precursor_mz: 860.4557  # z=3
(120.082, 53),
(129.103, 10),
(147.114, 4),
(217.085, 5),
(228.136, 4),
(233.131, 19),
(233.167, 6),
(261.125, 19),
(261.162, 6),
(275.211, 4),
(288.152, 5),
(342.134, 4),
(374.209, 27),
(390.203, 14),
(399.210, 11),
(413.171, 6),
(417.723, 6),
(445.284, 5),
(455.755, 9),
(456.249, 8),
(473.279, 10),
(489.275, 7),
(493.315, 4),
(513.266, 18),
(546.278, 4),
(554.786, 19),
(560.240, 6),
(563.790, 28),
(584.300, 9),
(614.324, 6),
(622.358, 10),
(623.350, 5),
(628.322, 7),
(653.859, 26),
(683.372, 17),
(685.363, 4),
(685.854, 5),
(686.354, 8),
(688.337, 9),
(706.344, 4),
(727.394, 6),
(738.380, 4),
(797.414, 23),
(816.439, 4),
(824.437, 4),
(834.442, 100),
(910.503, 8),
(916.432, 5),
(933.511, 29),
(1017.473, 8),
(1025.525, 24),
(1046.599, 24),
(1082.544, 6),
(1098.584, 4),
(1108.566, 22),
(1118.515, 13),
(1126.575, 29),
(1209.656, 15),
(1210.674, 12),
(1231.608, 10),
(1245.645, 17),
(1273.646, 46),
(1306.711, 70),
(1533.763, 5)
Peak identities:
147.11  y1
275.21  y2
493.32  y4
622.36  y5
834.44  y7
417.72  y7(2+)
933.51  y8
1046.60  y9
1209.66  y10
1306.71  y11
653.86  y11(2+)
727.39  y12(2+)
288.15  b2
456.25  b4
513.27  b5
584.30  b6
683.37  b7
797.41  b8
399.21  b8(2+)
910.50  b9
455.76  b9(2+)
1025.53  b10
1126.58  b11
563.79  b11(2+)
1273.65  b12
685.85  b13(2+)
1533.76  b14
129.10  y1-H2O
816.44  y7-H2O
390.20  b8-H2O(2+)
1108.57  b11-H2O
554.79  b11-H2O(2+)
628.32  b12-H2O(2+)
1098.58  a11
1245.65  a12
217.09  int. DT
228.14  int. NL
233.13  int. PY-CO
261.13  int. PY
342.13  int. PDE
374.21  int. PYL
413.17  int. PDEA
473.28  int. PYLV
560.24  int. PDEAF
685.36  int. PYLVPD
688.34  int. PDEAFK
120.08  immonium F
686.35  b13(2+)+i
Peptide call: MRPAGAVNLDTFPYLVPDEAFKK
Conf.: 99%
Modifications: none
Error: +7.7 ppm
Explained intensity: 89%
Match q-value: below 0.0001
Source protein: [FeFe] hydrogenase H-cluster radical SAM maturase HydG (C3Y92_05405, A0A4P6HZ97)
Neutral mass: 2578.345 Da

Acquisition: Recorded for this sample: material: cells; genotype: wild type; treatment: electron donor: ethanol; dose: 20 mM; medium: sulfate basal medium with cobalt and vitamin B12; time: mid-exponential phase. Protease: trypsin. Note that the data were acquired on Orbitrap Exploris 480 with HCD fragmentation.